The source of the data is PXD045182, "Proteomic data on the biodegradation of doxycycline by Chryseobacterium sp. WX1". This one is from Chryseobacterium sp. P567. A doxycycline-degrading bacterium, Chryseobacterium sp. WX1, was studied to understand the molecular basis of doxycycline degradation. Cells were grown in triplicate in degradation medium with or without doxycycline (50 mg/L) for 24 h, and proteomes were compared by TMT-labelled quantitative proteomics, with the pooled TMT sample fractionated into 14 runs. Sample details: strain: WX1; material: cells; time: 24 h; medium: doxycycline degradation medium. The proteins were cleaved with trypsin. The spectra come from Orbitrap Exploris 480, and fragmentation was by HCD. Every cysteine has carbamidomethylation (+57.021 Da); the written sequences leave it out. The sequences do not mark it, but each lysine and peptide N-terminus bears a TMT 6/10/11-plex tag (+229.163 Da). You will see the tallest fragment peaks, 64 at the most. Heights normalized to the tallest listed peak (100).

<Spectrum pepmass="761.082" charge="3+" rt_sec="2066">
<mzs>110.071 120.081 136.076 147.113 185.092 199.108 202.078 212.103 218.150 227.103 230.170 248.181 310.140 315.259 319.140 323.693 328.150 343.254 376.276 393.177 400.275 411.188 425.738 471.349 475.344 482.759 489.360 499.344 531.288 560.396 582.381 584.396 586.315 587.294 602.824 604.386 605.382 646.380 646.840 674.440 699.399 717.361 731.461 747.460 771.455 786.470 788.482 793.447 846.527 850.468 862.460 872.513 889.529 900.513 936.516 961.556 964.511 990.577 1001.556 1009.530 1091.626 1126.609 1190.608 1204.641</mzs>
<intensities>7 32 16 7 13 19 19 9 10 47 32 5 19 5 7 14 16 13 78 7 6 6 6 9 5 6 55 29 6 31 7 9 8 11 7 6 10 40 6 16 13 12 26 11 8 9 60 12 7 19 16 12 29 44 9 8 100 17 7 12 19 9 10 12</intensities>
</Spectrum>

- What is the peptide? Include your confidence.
  * IGVM[+15.9949]FGNPETTTGGNALK	0.99

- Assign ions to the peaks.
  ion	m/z
Imm-F	120.08
internal PE-CO	199.11
internal NP	212.10
internal PE	227.10
cleaved tag	230.17
internal PET-H2O	310.14
a1	315.26
internal FGN	319.14
internal PET	328.15
b1	343.25
y1	376.28
b2	400.28
a3	471.35
y2	489.36
b3	499.34
y3	560.40
b4-CH4SO	582.38
b4	646.38
y4	674.44
y5	731.46
y6-NH3	771.46
b6-CH4SO	786.47
y6	788.48
b5	793.45
b6	850.47
y7	889.53
b7-CH4SO	900.51
a7	936.52
b7	964.51
y8	990.58
y9	1091.63
b9-CH4SO	1126.61
b9	1190.61